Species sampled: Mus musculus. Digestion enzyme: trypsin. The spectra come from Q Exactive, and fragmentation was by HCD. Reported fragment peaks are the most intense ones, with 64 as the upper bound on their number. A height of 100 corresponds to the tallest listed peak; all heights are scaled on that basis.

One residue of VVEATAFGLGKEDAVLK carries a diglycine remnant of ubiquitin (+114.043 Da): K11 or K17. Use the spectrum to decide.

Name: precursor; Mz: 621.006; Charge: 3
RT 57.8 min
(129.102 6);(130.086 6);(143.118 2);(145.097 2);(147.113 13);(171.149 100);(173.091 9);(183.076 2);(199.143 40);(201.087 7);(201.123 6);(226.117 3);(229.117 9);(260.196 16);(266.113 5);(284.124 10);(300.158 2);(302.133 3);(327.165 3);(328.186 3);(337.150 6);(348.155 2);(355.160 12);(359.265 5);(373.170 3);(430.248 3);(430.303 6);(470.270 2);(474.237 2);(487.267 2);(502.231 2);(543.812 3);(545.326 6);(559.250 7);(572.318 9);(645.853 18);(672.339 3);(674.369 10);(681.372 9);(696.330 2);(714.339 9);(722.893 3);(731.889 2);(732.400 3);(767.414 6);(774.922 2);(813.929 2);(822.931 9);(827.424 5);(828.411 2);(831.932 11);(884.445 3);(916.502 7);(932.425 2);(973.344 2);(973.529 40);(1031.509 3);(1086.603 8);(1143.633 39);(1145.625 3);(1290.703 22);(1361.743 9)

K11 is the modified position, so the peptide reads VVEATAFGLGK[+114.0429]EDAVLK. Putting the modification on K11 matches y1+ at 147.113, y2+ at 260.196 and y6+ at 674.369; putting it on K17 does not.

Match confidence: 99%
Peak labels:
129.10 → y1-H2O+
130.09 → y1-NH3+
145.10 → internal-AT-CO
147.11 → y1+
171.15 → a2+
173.09 → internal-AT
183.08 → internal-EA-H2O
199.14 → b2+
201.09 → internal-EA
201.12 → internal-VE-CO
229.12 → internal-VE
260.20 → y2+
284.12 → internal-EAT-H2O
302.13 → internal-EAT
328.19 → b3+
359.27 → y3+
373.17 → internal-EATA
430.30 → y4+
470.27 → internal-GLGK[+114.0429]
487.27 → y8++
543.81 → y9++
545.33 → y5+
572.32 → y10++
645.85 → y11++
674.37 → y6+
681.37 → y12++
722.89 → y13-H2O++
731.89 → y13++
767.41 → y14++
822.93 → y15-H2O++
831.93 → y15++
916.50 → y7+
973.53 → y8+
1086.60 → y9+
1143.63 → y10+
1290.70 → y11+
1361.74 → y12+